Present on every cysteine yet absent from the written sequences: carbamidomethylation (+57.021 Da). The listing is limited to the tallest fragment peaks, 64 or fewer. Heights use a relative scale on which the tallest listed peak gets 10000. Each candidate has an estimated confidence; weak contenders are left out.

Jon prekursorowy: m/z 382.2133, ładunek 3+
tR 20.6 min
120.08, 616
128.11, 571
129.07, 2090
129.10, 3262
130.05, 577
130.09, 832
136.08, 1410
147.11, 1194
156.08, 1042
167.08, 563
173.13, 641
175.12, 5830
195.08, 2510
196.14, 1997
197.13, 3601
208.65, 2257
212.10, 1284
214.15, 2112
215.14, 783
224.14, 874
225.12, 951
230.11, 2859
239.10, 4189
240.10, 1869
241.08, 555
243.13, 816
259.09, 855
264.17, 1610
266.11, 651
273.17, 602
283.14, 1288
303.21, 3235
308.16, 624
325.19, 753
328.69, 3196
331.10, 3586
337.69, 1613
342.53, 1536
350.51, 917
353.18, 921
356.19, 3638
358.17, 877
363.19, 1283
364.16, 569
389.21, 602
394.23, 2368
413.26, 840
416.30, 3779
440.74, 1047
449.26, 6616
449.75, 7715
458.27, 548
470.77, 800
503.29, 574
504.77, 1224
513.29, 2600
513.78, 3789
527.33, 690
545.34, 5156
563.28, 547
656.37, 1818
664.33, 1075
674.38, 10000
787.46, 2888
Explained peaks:
- 175.12: y1 +R
- 303.21: y2 +K
- 416.30: y3 +L
- 208.65: y3²⁺
- 545.34: y4 +E
- 273.17: y4²⁺
- 674.38: y5 +E
- 337.69: y5²⁺
- 787.46: y6 +L
- 394.23: y6²⁺
- 458.27: y7²⁺ +Q
- 230.11: b2 +TQ
- 358.17: b3 +Q
- 527.33: y4-H2O
- 264.17: y4-H2O²⁺
- 656.37: y5-H2O
- 328.69: y5-H2O²⁺
- 449.26: y7-H2O²⁺
- 449.75: y7-NH3²⁺
- 513.29: y8-H2O²⁺
- 513.78: y8-NH3²⁺
- 212.10: b2-H2O
- 215.14: LE-CO internal
- 225.12: LE-H2O internal
- 241.08: EE-H2O internal
- 243.13: LE internal
- 259.09: EE internal
Rank 1: TQQLEELKR (prob. 0.50); TQQIEELKR (prob. 0.50)
Observed mass: 1143.618 Da

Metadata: The analysed material came from Mus musculus. Conditions of this sample: strain: C57BL/6J; material: quadriceps muscle; extract: multiplexed kinase inhibitor bead enrichment. The protease used was trypsin. Instrument and fragmentation method: Q Exactive HF, HCD.